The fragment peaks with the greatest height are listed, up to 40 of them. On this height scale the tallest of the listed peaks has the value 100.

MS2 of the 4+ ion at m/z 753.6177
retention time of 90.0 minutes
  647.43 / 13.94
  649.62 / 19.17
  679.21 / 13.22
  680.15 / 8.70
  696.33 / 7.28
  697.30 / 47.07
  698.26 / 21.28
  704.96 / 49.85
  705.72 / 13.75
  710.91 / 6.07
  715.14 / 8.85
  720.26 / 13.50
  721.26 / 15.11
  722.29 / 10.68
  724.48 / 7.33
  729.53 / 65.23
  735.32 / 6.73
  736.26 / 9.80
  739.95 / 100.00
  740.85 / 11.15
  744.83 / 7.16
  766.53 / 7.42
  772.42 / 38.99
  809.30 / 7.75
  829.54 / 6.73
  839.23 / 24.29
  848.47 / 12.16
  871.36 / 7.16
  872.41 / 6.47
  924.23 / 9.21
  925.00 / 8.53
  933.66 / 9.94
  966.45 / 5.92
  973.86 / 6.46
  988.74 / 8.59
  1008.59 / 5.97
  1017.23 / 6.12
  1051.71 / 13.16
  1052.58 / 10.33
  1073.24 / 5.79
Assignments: 729.53 [parent-H3PO4++++], 697.30 [b7], 698.26 [b7 isotope], 1017.23 [y19-H3PO4++]
Candidate: GTQLPTVSPS[Phospho]PPVMIPTVPHTEYIEGSP
Assignment confidence: very weak, 30%
Other contenders: GTQLPTVS[Phospho]PSPPVMIPTVPHTEYIEGSP [very weak, 20%]; GTQLPTVSPSPPVMIPTVPHTEYIEGS[Phospho]P [very weak, 5%]; something else [weak, 45%]

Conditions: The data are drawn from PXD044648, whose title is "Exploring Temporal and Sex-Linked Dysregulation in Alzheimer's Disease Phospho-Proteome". The sample was taken from Mus musculus. Conditions of this sample: material: hippocampus; time: 9 months of age; extract: TiO2-enriched phosphopeptides. Digestion of the proteins employed trypsin. Precursors were fragmented using CID; instrument: LTQ Orbitrap Elite. Fragment tolerance: 0.5 m/z.